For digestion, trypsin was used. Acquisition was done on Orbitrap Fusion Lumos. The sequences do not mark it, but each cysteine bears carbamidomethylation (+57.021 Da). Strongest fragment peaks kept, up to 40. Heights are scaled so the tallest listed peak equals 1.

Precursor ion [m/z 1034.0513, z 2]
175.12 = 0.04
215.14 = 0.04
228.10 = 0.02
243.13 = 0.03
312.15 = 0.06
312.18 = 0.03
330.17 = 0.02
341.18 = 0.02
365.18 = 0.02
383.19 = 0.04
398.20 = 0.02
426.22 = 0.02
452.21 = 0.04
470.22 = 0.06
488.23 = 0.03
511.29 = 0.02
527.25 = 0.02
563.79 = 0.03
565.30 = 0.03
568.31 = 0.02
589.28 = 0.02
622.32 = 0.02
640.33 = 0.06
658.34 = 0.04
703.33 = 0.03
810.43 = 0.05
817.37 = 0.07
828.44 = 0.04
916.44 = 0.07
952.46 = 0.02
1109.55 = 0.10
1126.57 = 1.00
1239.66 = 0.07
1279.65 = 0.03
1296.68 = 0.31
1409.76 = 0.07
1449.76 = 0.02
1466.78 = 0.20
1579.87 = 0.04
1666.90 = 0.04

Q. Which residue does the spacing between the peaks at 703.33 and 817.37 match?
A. The distance between the peaks is 114.04, which fits the residue mass of asparagine (N), 114.04.

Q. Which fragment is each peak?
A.
| m/z | ion |
|---|---|
| 175.12 | y1 +R |
| 312.18 | y2 +H |
| 426.22 | y3 +N |
| 589.28 | y4 +Y |
| 703.33 | y5 +N |
| 817.37 | y6 +N |
| 916.44 | y7 +V |
| 1126.57 | y9 +PI |
| 563.79 | y9(2+) |
| 1239.66 | y10 +I |
| 1296.68 | y11 +G |
| 1409.76 | y12 +L |
| 1466.78 | y13 +G |
| 1579.87 | y14 +L |
| 1666.90 | y15 +S |
| 243.13 | b2 +EI |
| 330.17 | b3 +S |
| 488.23 | b5 +AS |
| 658.34 | b7 +LG |
| 828.44 | b9 +LG |
| 1109.55 | y9-17 |
| 1279.65 | y11-17 |
| 1449.76 | y13-17 |
| 312.15 | b3-18 |
| 383.19 | b4-18 |
| 470.22 | b5-18 |
| 640.33 | b7-18 |
| 810.43 | b9-18 |
| 215.14 | a2 |

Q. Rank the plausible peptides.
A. EISASLGLGIPIVNNYNHR 0.99

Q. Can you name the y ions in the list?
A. y1, y2, y3, y4, y5, y6, y7, y9, y10, y11, y12, y13, y14 and y15.

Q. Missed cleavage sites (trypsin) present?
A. Zero missed sites.